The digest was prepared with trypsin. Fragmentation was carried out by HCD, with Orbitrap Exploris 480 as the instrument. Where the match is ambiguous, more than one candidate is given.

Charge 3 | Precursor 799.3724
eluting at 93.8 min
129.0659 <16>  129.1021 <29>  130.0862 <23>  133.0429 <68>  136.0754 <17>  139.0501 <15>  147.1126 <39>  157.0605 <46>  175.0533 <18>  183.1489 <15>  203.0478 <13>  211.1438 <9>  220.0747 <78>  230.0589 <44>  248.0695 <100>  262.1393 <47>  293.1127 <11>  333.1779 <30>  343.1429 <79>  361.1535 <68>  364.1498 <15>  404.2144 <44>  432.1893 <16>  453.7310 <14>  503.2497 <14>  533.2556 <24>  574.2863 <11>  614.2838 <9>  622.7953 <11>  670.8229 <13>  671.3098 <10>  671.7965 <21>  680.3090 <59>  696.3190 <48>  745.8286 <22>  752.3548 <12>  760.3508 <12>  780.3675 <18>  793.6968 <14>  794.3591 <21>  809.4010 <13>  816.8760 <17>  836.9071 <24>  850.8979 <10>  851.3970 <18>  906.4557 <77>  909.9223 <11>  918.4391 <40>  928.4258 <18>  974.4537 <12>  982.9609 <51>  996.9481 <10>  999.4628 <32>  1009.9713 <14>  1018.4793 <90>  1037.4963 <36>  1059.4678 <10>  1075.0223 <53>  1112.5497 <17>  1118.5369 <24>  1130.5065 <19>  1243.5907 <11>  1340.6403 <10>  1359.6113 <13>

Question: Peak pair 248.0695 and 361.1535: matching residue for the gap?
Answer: Between the peaks lies a gap of 113.0840, matching leucine or isoleucine (L/I), for which the residue mass is 113.0841.

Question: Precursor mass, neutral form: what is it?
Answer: Taking the proton mass 1.00728 off the m/z and then multiplying by 3 gives 2395.095 Da.

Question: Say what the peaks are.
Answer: y1 (147.11) | y2 (262.14) | y3 (333.18) | y4 (404.21) | y5 (533.26) | y6 (696.32) | y7 (809.40) | y8 (906.46) | y8++ (453.73) | y9 (1037.50) | y13++ (780.37) | y14++ (836.91) | y15++ (918.44) | y16++ (982.96) | y17++ (1018.48) | y18++ (1075.02) | y19++ (1118.54) | b2 (248.07) | b3 (361.15) | b4 (432.19) | b10++ (622.80) | b11 (1359.61) | b11++ (680.31) | b12++ (745.83) | b13++ (794.36) | b14++ (850.90) | b16++ (996.95) | y1-H2O (129.10) | y1-NH3 (130.09) | y15-NH3++ (909.92) | y16-NH3++ (974.45) | y17-NH3++ (1009.97) | b2-H2O (230.06) | b3-H2O (343.14) | b10-NH3++ (614.28) | b11-H2O++ (671.31) | b11-NH3++ (671.80) | b18-NH3++ (1059.47) | a1 (133.04) | a2 (220.07) | parent-NH3+++ (793.70) | internal PI-CO (183.15) | internal PI (211.14) | internal EY (293.11) | internal AEY (364.15) | internal PIYE (503.25) | internal PIYEA (574.29) | immonium Y (136.08) | b14++ iso1 (851.40)

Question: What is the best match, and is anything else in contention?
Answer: C(cam)SLAEYIRHNDMPIYEAADK (high)

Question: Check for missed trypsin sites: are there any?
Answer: Uncut after R8; total 1.

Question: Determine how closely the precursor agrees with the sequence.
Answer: That is an error of +0.7 ppm, since the calculated m/z is 799.3718.

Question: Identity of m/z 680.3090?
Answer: The ion observed at m/z 680.3090 is b11++. It represents the first 11 residues (CSLAEYIRHND), charge 2+.

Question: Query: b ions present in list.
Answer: b2, b3, b4, b10, b11, b12, b13, b14 and b16.